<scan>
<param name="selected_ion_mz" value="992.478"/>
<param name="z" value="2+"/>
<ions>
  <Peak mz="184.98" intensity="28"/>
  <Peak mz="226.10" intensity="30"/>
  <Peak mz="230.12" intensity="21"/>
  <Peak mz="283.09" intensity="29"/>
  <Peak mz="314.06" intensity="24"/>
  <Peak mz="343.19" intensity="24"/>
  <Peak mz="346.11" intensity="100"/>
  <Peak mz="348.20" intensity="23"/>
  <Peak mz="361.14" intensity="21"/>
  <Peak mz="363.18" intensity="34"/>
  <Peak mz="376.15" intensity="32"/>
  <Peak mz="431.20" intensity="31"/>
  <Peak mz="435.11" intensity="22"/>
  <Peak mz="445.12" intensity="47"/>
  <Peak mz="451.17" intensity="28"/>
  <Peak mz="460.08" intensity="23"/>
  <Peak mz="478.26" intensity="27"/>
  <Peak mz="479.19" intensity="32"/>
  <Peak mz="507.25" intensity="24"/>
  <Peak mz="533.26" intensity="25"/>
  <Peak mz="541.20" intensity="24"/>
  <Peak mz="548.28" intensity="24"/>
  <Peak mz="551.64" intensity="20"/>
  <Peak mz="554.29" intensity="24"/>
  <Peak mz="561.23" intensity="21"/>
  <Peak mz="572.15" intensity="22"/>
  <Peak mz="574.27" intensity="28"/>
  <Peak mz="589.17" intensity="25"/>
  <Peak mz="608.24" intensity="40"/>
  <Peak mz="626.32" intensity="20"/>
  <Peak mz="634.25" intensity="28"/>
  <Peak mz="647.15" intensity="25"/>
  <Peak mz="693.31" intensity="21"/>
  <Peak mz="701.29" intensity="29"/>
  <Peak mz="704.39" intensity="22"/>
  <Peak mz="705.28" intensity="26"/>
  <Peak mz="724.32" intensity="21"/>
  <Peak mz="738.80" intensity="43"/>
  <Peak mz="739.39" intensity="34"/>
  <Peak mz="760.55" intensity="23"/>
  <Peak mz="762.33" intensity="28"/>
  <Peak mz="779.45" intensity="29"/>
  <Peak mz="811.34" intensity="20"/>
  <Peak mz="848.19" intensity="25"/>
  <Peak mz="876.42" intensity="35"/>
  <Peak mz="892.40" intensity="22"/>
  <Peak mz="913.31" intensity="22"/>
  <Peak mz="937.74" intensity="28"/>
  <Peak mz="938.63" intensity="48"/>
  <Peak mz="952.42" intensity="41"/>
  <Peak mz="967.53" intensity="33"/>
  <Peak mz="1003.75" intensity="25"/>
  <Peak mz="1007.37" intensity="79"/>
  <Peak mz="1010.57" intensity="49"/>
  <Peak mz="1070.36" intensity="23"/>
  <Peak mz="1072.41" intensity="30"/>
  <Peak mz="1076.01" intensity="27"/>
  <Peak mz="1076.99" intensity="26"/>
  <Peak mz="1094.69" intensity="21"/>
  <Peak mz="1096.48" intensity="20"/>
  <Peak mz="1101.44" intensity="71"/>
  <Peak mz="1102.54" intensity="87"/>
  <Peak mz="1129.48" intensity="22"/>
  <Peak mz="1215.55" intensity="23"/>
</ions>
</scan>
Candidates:
* VMDLFYNPQNQGTITDK (fairly high, 90%)
Chemical formula: C87H134N22O29S
Calculated mass: 1982.9408 Da
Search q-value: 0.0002
Peaks accounted for: b(3) 346.11, y(10) 1101.44, y(11)^2 608.24, y(8) 876.42, y(3) 363.18, a(4) 431.20, y(6) 634.25, y(7) 762.33, y(11) 1215.55

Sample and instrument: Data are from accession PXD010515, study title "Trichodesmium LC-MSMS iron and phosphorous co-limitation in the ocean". Derived from Trichodesmium erythraeum IMS101. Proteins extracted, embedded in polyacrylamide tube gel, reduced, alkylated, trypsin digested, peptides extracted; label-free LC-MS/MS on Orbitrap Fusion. Sample details: strain: IMS101. Digestion of the proteins employed trypsin. Spectra were acquired on Orbitrap Fusion. Fragment masses are of low resolution, good to about 0.5 m/z.